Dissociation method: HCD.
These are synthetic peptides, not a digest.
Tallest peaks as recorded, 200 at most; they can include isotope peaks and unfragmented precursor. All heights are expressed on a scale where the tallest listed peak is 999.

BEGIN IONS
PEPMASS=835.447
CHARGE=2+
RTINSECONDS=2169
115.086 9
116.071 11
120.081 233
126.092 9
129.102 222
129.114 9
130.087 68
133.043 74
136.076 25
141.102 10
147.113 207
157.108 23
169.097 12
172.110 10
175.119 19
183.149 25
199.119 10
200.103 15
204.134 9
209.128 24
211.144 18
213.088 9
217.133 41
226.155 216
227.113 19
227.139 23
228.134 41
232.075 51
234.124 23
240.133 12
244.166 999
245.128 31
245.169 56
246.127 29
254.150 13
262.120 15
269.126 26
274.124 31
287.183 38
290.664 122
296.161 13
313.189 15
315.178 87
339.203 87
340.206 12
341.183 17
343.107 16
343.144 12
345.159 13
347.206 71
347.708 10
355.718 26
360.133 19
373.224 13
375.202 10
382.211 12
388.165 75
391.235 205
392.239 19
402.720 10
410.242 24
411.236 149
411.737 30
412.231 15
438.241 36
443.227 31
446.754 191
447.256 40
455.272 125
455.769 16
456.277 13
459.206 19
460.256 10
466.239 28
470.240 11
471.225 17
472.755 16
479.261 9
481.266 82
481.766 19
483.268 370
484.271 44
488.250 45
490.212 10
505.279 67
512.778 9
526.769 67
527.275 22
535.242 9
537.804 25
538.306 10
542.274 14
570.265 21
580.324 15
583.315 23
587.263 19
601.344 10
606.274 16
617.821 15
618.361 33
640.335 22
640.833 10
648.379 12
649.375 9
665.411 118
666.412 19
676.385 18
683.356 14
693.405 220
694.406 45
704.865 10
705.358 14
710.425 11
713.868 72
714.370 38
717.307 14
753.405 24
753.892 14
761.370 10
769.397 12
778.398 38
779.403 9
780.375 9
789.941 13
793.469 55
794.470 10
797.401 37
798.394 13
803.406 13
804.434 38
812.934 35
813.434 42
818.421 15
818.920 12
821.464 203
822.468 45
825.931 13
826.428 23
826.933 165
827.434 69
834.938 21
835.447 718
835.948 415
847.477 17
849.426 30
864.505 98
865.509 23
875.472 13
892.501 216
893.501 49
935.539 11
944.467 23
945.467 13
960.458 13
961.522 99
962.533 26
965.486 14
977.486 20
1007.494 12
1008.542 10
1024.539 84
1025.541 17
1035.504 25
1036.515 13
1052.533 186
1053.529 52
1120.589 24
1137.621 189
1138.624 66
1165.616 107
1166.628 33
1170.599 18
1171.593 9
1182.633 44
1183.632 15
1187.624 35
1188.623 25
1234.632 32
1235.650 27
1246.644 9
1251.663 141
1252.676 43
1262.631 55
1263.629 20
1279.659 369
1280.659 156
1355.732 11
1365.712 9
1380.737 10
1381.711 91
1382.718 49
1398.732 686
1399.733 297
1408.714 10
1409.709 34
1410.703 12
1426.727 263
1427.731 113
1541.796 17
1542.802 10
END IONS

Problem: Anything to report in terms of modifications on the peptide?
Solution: Yes. Mods: carbamidomethylation on C10.

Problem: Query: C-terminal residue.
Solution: Lysine (K)

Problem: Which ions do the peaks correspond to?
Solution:
* 147.113 = y1
* 244.166 = y2
* 391.235 = y3
* 505.279 = y4
* 618.361 = y5
* 778.398 = y6
* 849.426 = y7
* 977.486 = y8
* 1187.624 = y10
* 315.178 = b3
* 412.231 = b4
* 483.268 = b5
* 580.324 = b6
* 693.405 = b7
* 347.206 = b7(2+)
* 821.464 = b8
* 411.236 = b8(2+)
* 892.501 = b9
* 446.754 = b9(2+)
* 1052.533 = b10
* 526.769 = b10(2+)
* 1165.616 = b11
* 583.315 = b11(2+)
* 1279.659 = b12
* 640.335 = b12(2+)
* 1426.727 = b13
* 713.868 = b13(2+)
* 129.102 = y1-H2O
* 130.087 = y1-NH3
* 226.155 = y2-H2O
* 227.139 = y2-NH3
* 373.224 = y3-H2O
* 488.250 = y4-NH3
* 761.370 = y6-NH3
* 960.458 = y8-NH3
* 1170.599 = y10-NH3
* 227.113 = b2-NH3
* 466.239 = b5-NH3
* 676.385 = b7-NH3
* 804.434 = b8-NH3
* 402.720 = b8-NH3(2+)
* 875.472 = b9-NH3
* 438.241 = b9-NH3(2+)
* 1035.504 = b10-NH3
* 1262.631 = b12-NH3
* 1408.714 = b13-H2O
* 1409.709 = b13-NH3
* 704.865 = b13-H2O(2+)
* 705.358 = b13-NH3(2+)
* 129.114 = a1
* 287.183 = a3
* 455.272 = a5
* 665.411 = a7
* 793.469 = a8
* 864.505 = a9
* 1024.539 = a10
* 1137.621 = a11
* 1251.663 = a12
* 1398.732 = a13
* 826.933 = prec-NH3(2+)
* 835.447 = prec(2+)
* 141.102 = internal AP-CO
* 169.097 = internal AP
* 172.110 = internal QA-CO
* 183.149 = internal PI-CO
* 200.103 = internal QA
* 211.144 = internal PI
* 217.133 = internal FP-CO
* 228.134 = internal LN
* 232.075 = internal AC[+57.0215]
* 234.124 = internal NF-CO
* 240.133 = internal APA
* 245.128 = internal FP
* 246.127 = internal C[+57.0215]L-CO
* 262.120 = internal NF
* 274.124 = internal C[+57.0215]L
* 313.189 = internal IQA
* 339.203 = internal PIQ
* 345.159 = internal AC[+57.0215]L
* 360.133 = internal QAC[+57.0215]
* 375.202 = internal LNF
* 388.165 = internal C[+57.0215]LN
* 410.242 = internal APIQ
* 683.356 = internal PIQAC[+57.0215]L
* 120.081 = imm. F
* 133.043 = imm. C(cam)
* 245.169 = y2+i
* 340.206 = internal PIQ+i
* 347.708 = b7(2+)+i
* 392.239 = y3+i
* 411.737 = b8(2+)+i
* 447.256 = b9(2+)+i
* 456.277 = a5+i
* 484.271 = b5+i
* 527.275 = b10(2+)+i
* 640.833 = b12(2+)+i
* 666.412 = a7+i
* 694.406 = b7+i
* 714.370 = b13(2+)+i
* 779.403 = y6+i
* 794.470 = a8+i
* 822.468 = b8+i
* 827.434 = prec-NH3(2+)+i
* 835.948 = prec(2+)+i
* 865.509 = a9+i
* 893.501 = b9+i
* 1025.541 = a10+i
* 1036.515 = b10-NH3+i
* 1053.529 = b10+i
* 1138.624 = a11+i
* 1166.628 = b11+i
* 1171.593 = y10-NH3+i
* 1188.623 = y10+i
* 1252.676 = a12+i
* 1263.629 = b12-NH3+i
* 1280.659 = b12+i
* 1399.733 = a13+i
* 1410.703 = b13-NH3+i
* 1427.731 = b13+i

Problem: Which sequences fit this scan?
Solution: RSAPAPIQAC[+57.0215]LNFPK
Estimated confidence: very high